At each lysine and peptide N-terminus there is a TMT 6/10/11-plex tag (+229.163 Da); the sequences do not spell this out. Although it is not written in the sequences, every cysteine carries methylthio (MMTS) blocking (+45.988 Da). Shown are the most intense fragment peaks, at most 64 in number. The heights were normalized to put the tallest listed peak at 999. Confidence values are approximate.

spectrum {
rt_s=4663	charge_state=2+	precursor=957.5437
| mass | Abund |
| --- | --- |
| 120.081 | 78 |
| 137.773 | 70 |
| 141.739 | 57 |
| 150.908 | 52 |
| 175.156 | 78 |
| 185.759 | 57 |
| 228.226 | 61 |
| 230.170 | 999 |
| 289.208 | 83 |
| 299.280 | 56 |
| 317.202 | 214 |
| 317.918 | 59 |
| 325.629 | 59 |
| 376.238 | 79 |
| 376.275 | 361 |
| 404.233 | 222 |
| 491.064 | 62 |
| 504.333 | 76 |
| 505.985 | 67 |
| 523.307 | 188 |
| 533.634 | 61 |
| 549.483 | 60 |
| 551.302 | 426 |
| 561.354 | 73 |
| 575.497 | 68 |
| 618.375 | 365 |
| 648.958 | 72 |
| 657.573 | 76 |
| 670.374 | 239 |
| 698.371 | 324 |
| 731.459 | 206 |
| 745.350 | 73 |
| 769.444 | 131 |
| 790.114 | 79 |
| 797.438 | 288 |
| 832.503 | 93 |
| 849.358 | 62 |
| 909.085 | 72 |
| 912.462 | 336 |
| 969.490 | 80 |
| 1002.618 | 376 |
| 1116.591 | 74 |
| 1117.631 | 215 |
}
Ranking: {"SSFFVN[Deamidated]GLTLGGQK": "high"}
PTMs: deamidation on N6
Matched intensity: 80%
Backbone bonds with an ion: 13 of 13
Protein match: Profilin (PFN1, G1SER8)
Residues: 21-34
Protein's organism: Oryctolagus cuniculus
Explained peaks: 376.275 y1 | 504.333 y2 | 561.354 y3 | 618.375 y4 | 731.459 y5 | 832.503 y6 | 1002.618 y8 | 1117.631 y9 | 317.202 b1 | 404.233 b2 | 551.302 b3 | 698.371 b4 | 797.438 b5 | 912.462 b6 | 969.490 b7 | 289.208 a1 | 376.238 a2 | 523.307 a3 | 670.374 a4 | 769.444 a5 | 120.081 F immonium | 230.170 whole tag

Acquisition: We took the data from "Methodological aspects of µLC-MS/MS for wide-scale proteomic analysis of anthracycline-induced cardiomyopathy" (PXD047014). Material from Oryctolagus cuniculus was analysed. Experimental condition: strain: New Zealand White; material: left ventricular myocardium; tmt channels: daunorubicin-treated and saline control, 3 animals each. The peptides come from proteins digested with trypsin. Fragmentation was carried out by HCD, with Q Exactive as the instrument.